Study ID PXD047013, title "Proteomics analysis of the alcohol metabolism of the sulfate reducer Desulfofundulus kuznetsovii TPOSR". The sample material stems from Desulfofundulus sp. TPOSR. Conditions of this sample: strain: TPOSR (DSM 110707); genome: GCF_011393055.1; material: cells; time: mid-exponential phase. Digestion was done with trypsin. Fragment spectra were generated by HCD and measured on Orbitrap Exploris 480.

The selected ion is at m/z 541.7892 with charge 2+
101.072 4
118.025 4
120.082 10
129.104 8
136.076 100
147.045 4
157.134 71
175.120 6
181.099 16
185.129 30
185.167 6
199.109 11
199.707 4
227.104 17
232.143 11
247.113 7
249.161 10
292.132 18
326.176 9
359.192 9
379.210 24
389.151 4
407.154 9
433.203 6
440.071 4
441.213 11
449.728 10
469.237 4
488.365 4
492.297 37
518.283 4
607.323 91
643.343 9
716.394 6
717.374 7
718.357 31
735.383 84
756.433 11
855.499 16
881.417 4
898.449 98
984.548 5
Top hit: ALYQDIFGR 99%
Modifications: none; Monoisotopic mass: 1081.5556 Da; Precursor mass error: +7.6 ppm; Backbone bonds with an ion: 7 of 8; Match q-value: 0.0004; Order not shown by the fragments: A1-L2
What each peak is:
- 101.072: immonium Q
- 120.082: immonium F
- 136.076: immonium Y
- 157.134: a2+
- 175.120: y1+
- 185.129: b2+
- 232.143: y2+
- 292.132: int YQ
- 359.192: y6-H2O++
- 379.210: y3+
- 441.213: y7-NH3++
- 449.728: y7++
- 492.297: y4+
- 607.323: y5+
- 717.374: y6-H2O+
- 718.357: y6-NH3+
- 735.383: y6+
- 881.417: y7-NH3+
- 898.449: y7+